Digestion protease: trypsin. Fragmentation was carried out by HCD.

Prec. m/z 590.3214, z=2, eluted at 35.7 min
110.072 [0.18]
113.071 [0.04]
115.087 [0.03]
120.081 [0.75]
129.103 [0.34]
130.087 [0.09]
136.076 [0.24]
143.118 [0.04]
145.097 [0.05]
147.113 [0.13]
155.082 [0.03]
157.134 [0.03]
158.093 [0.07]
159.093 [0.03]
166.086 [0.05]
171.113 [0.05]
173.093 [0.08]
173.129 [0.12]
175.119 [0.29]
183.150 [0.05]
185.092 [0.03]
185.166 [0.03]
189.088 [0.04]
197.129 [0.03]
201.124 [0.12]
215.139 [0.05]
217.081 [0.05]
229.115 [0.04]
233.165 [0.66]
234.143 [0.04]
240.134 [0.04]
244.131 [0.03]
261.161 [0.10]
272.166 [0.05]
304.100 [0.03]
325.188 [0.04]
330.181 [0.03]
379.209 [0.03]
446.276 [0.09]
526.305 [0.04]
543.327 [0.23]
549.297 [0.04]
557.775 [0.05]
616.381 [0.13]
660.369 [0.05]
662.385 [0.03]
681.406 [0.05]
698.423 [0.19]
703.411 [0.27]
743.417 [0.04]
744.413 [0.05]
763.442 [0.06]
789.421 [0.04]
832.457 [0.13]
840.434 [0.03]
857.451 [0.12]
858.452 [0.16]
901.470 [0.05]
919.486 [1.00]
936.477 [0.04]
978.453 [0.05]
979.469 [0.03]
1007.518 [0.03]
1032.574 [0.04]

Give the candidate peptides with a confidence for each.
{"FISESGLTAVR": "very strong"}

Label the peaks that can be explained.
{"120.081": "imm(F)", "143.118": "internal-GL-28", "145.097": "internal-TA-28", "155.082": "internal-TA-18", "158.093": "y(1)-17", "171.113": "internal-GL", "173.093": "internal-TA", "173.129": "internal-IS-28", "175.119": "y(1)", "189.088": "internal-SE-28", "197.129": "internal-LT-18", "201.124": "internal-IS", "215.139": "internal-LT", "217.081": "internal-SE", "233.165": "a(2)", "261.161": "b(2)", "330.181": "b(3)-18", "446.276": "y(4)", "616.381": "y(6)", "703.411": "y(7)", "832.457": "y(8)", "901.470": "y(9)-18", "919.486": "y(9)", "1032.574": "y(10)"}

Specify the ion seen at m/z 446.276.
The signal at m/z 446.276 is annotated y(4): the last 4 residues (TAVR), charge 1+.

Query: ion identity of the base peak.
m/z 919.486 corresponds to y(9), i.e. the last 9 residues (SESGLTAVR), charge 1+.

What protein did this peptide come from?
Mannan endo-1,4-beta-mannosidase (CFC21_070111, A0A9R1KRG8), residues 230 to 240 (other genes whose proteins hold it: 6).